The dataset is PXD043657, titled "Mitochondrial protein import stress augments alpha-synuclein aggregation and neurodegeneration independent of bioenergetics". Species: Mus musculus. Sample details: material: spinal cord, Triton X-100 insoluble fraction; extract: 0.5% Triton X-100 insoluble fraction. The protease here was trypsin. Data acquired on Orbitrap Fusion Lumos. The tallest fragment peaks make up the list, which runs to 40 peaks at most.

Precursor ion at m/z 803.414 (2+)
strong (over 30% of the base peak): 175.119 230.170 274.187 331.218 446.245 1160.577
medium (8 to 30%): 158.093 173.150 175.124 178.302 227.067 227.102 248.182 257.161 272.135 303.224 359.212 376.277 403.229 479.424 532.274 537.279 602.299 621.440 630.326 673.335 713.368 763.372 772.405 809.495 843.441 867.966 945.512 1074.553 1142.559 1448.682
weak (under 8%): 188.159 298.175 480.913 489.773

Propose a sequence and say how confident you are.
[TMT6plex]-TDPSTLTEEEVR
ID confidence: 0.99

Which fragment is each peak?
ion	m/z
y1-NH3	158.093
y1	175.119
cleaved tag	230.170
y2-NH3	257.161
y2	274.187
a1	303.224
b1	331.218
y3	403.229
b2	446.245
y4	532.274
b4	630.326
b5-H2O	713.368
b7	945.512
b8	1074.553
y10-H2O	1142.559
y10	1160.577
Likely also present: [TMT6plex]-ENEAVAPEFTNR, charge 2, m/z 803.41; its peaks: y4 537.279, b3 602.299, b4 673.335, y6 763.372, b5 772.405, b6 843.441